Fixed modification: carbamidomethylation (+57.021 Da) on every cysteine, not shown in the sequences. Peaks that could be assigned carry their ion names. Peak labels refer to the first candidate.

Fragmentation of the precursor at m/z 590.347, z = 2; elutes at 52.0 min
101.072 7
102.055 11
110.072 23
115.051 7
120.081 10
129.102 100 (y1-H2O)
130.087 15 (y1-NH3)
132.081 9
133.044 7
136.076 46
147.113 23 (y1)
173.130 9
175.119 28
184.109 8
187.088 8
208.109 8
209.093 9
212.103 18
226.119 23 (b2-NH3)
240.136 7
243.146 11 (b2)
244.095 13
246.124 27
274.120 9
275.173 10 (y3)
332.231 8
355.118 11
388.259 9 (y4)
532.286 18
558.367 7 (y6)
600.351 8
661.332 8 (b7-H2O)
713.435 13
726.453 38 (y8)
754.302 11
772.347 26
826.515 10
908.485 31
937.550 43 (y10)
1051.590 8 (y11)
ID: KNPNPAGILGAK 99%
Mods: none
Molecular formula: C52H90N16O15
Calculated monoisotopic mass: 1178.6772 Da
Intensity explained: 42%
Bond coverage: 7 of 11
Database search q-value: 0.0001
Source protein: FAD-binding PCMH-type domain-containing protein (DPMN_053546, A0A9D4CMA9)
Protein positions: 1253-1264
Measured neutral mass: 1178.679 Da
Residues whose order the peaks leave open: P3-N4, P5-A6, G7-I8, G10-A11

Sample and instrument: The biological source of the sample is Dreissena rostriformis bugensis. Experimental condition: material: digestive gland. Proteins were digested with trypsin. The instrument in this experiment was Q Exactive HF-X.